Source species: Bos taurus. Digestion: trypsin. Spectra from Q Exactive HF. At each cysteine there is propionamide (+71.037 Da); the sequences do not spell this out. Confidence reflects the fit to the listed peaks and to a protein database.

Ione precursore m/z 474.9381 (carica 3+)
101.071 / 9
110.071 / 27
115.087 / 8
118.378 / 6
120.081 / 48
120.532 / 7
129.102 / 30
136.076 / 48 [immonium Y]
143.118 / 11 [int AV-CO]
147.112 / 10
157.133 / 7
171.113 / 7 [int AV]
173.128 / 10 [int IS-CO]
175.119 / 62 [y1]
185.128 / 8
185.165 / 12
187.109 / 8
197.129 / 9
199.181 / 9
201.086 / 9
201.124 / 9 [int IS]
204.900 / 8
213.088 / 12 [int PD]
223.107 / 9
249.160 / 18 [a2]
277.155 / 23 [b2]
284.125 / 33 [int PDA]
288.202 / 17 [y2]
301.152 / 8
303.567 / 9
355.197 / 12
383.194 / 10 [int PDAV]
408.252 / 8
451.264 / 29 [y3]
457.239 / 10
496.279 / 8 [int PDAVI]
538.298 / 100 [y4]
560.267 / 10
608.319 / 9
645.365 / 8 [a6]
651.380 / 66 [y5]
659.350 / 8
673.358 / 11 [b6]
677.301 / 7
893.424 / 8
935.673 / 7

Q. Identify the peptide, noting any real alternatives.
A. YLLPDAVISYIR - almost certain

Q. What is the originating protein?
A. Nicotinamide-nucleotide adenylyltransferase (A0A3Q1MVV1), residues 241 to 252; number of other genes with the same peptide: 2.

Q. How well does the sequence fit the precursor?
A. Theoretical m/z 474.9379; mass error +0.4 ppm.

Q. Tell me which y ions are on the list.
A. y1, y2, y3, y4 and y5.

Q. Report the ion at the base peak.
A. Ion: y4. m/z: 538.298. Corresponds to the last 4 residues (SYIR), charge 1+.